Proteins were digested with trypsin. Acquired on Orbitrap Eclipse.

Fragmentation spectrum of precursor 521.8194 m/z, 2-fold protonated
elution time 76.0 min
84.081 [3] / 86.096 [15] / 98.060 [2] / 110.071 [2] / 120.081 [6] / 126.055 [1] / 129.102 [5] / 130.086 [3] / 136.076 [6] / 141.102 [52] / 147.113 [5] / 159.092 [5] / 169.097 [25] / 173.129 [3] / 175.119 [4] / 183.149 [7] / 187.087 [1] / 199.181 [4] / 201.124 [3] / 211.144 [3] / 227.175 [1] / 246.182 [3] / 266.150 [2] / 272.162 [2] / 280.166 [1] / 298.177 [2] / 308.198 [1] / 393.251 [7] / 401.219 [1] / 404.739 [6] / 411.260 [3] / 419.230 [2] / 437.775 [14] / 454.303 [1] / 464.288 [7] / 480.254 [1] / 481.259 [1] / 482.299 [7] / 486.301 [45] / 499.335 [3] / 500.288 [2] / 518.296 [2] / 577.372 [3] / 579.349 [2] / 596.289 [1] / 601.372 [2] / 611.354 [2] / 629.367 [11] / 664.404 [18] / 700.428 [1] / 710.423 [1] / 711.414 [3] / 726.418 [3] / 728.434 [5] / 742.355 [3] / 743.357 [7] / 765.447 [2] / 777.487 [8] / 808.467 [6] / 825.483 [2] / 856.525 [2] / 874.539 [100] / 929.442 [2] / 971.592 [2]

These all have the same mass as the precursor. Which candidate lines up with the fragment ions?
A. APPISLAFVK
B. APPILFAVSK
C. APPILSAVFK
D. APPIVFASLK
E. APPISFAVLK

A fits best. Matching b and y ions: 14 for A, 10 for B, 12 for C, 9 for D and 10 for E.

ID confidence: high
Matched peaks: 84.081 immonium K-NH3 | 86.096 immonium L/I | 120.081 immonium F | 129.102 y1-H2O | 130.086 y1-NH3 | 141.102 a2 | 147.113 y1 | 169.097 b2 | 173.129 internal IS-CO | 183.149 internal PI-CO | 201.124 internal IS | 211.144 internal PI | 246.182 y2 | 266.150 b3 | 272.162 internal SLA | 280.166 internal PIS-H2O | 298.177 internal PIS | 308.198 internal PPI | 393.251 y3 | 411.260 internal PISL | 419.230 internal SLAF | 437.775 y8^2+ | 464.288 y4 | 482.299 internal PISLA | 486.301 y9^2+ | 577.372 y5 | 579.349 b6 | 629.367 internal PISLAF | 664.404 y6 | 777.487 y7 | 856.525 y8-H2O | 874.539 y8 | 971.592 y9